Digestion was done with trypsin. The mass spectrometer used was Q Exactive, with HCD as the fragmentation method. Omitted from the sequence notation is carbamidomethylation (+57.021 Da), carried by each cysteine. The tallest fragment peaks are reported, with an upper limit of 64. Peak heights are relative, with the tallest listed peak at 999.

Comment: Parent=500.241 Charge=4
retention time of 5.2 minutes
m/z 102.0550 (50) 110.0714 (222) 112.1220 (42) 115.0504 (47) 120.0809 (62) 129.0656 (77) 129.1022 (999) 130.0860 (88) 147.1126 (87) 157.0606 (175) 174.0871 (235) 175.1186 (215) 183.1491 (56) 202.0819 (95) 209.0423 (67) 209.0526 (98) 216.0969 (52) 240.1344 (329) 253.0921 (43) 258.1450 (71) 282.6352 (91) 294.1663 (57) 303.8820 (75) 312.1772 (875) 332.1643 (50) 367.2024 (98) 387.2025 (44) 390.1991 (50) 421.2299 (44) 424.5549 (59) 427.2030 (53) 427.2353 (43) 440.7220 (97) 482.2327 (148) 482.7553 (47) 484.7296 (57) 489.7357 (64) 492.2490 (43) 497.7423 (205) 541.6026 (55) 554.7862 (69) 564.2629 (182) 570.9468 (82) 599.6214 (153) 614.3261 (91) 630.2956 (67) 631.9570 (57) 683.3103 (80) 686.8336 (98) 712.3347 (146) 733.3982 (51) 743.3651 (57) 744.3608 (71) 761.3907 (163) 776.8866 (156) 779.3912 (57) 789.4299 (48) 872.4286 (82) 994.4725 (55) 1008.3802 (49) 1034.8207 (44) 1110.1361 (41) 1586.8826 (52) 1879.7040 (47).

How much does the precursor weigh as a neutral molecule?
The m/z less the proton mass (1.00728), all multiplied by 4, is 1996.935 Da.

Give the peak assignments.
Imm-H = 110.0714, a2 = 174.0871, y1 = 175.1186, b2 = 202.0819, internal-NT = 216.0969, internal-HD = 253.0921, y4^2 = 282.6352, y2-H2O = 294.1663, y2 = 312.1772, y8^3 = 332.1643, y6^2 = 390.1991, y3 = 427.2030, y7^2 = 440.7220, y8^2 = 497.7423, y14^3 = 541.6026, y4 = 564.2629, y16^3 = 599.6214, y12^2 = 712.3347, y6 = 779.3912, y8 = 994.4725

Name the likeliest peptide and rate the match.
NSSSAKDNSINTSKHDHR
Confidence in the match: almost certain
Alternatives: nothing close

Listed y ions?
y1, y2, y3, y4, y6, y7, y8, y12, y14 and y16.

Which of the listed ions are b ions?
b2.

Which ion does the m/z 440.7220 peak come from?
The peak at m/z 440.7220 belongs to y7^2, i.e. the last 7 residues (TSKHDHR), charge 2+.